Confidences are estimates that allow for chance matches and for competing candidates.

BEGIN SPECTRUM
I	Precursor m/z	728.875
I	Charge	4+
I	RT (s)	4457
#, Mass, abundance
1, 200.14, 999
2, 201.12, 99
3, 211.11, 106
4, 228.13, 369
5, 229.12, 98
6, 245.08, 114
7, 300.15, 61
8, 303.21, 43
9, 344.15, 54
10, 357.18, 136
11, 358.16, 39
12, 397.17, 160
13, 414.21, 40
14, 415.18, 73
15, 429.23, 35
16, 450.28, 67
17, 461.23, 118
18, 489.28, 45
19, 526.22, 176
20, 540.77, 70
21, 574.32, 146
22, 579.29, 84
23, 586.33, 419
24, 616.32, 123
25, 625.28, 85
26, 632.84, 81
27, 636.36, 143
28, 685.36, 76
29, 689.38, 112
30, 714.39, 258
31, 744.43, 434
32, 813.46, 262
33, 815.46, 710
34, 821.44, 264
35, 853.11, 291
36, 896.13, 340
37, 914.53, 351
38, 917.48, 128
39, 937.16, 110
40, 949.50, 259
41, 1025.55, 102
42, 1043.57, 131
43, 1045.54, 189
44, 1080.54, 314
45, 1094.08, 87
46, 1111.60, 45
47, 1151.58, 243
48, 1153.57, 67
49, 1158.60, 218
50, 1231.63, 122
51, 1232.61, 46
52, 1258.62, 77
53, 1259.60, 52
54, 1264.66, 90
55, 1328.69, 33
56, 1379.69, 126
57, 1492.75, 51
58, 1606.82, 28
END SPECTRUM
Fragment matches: 303.21 (y2) | 450.28 (y3) | 636.36 (y4) | 821.44 (y6) | 949.50 (y7) | 1080.54 (y8) | 540.77 (y8(2+)) | 1151.58 (y9) | 1264.66 (y10) | 632.84 (y10(2+)) | 1379.69 (y11) | 228.13 (b2) | 357.18 (b3) | 211.11 (b2-NH3) | 397.17 (b4-NH3) | 200.14 (a2) | 300.15 (int. LEG)
Possible peptides:
1. NLEGANQHVSKELLDLAMQNAWFRK, probability 99%
Monoisotopic mass: 2911.4763 Da
Share of listed intensity explained: 37%
Bonds covered: 11 of 24
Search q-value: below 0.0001
Protein match: ATP-dependent RNA helicase DDX42 (Ddx42, Q810A7)
Neutral mass: 2911.471 Da
Residues whose order the peaks leave open: N1-L2, G4-L14, N20-A21, R24-K25

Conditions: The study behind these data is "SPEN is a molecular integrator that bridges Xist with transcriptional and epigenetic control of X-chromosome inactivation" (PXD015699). The sample comes from Mus musculus. Conditions of this sample: material: nuclear extract; extract: GFP-trap immunoprecipitate. Digestion enzyme: trypsin. Tandem mass spectra were obtained on Q Exactive HF-X by means of HCD fragmentation.